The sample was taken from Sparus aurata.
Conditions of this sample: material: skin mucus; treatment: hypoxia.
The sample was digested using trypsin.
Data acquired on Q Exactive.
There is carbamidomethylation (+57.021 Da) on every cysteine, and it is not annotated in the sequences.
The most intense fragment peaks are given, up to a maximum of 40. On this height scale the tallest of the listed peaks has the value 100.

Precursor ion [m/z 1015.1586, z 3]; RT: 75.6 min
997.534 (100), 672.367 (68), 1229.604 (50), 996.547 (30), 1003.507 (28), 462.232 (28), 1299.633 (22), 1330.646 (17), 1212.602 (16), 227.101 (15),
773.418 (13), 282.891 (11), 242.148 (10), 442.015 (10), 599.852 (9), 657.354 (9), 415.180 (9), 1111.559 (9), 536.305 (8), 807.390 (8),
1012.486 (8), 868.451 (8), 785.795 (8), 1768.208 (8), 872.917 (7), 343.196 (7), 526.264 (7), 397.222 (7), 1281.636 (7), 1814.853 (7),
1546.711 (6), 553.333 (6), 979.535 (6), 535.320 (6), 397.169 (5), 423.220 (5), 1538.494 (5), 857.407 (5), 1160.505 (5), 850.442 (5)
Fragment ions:
- 1229.604: y11+
- 1003.507: y9+
- 1299.633: b12+
- 1330.646: y12+
- 1212.602: b11+
- 657.354: b6+
- 415.180: int PTSE
- 1111.559: b10+
- 807.390: y7+
- 1012.486: b9+
- 872.917: y16++
- 1814.853: b17+
- 1546.711: y14+
- 423.220: int PEPV
- 857.407: b16++
Best hit: KPTTQTPEEVTSPTSETPEPVAMETEVK, high
Calculated mass: 3042.4591 Da
Share of listed intensity explained: 35%
Protein: Eukaryotic translation initiation factor 5B (eif5b, A0A671UB71)
Protein's organism: Sparus aurata
Measured neutral mass: 3042.454 Da